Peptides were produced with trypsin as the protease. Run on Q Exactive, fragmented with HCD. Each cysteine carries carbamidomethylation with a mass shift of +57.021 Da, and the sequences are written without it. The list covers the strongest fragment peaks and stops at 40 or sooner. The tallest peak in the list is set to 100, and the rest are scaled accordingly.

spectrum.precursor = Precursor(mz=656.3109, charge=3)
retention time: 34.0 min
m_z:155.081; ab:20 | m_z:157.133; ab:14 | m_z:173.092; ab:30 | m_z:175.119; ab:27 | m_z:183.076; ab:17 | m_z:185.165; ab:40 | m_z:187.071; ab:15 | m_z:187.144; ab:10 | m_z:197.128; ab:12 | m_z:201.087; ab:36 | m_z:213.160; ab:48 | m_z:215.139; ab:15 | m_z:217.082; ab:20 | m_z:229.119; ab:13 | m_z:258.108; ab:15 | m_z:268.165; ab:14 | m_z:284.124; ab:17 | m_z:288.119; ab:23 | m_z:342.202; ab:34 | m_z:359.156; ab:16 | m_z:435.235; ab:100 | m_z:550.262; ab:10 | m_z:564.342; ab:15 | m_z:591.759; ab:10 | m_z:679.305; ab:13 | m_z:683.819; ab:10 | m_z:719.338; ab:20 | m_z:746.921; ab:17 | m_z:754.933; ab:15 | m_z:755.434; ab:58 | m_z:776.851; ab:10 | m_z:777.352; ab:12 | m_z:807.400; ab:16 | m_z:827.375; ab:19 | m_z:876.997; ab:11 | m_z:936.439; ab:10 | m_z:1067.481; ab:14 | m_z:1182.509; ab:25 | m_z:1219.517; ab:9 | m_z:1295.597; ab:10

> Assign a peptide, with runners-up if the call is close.
EAITDAALDMEKEDPYR
Match probability: 0.99

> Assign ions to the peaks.
ion	m/z
a2	173.092
y1	175.119
b2-H2O	183.076
int(DA)	187.071
int(IT-CO)	187.144
int(IT-H2O)	197.128
b2	201.087
int(IT)	215.139
int(TD)	217.082
int(LD)	229.119
int(DAA)	258.108
int(TDA)	288.119
int(TDAA)	359.156
y3	435.235
y4	550.262
y9(2+)	591.759
y5	679.305
y11(2+)	683.819
y12(2+)	719.338
y13(2+)	776.851
y13(2+) 13C	777.352
y6	807.400
y14(2+)	827.375
y7	936.439
y8	1067.481
y9	1182.509
y10	1295.597

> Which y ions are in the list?
y1, y3, y4, y5, y6, y7, y8, y9, y10, y11, y12, y13 and y14.

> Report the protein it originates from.
3-oxoacyl-[acyl-carrier-protein] synthase 2 (fabF, A0AAQ2Z629), residues 83 to 99.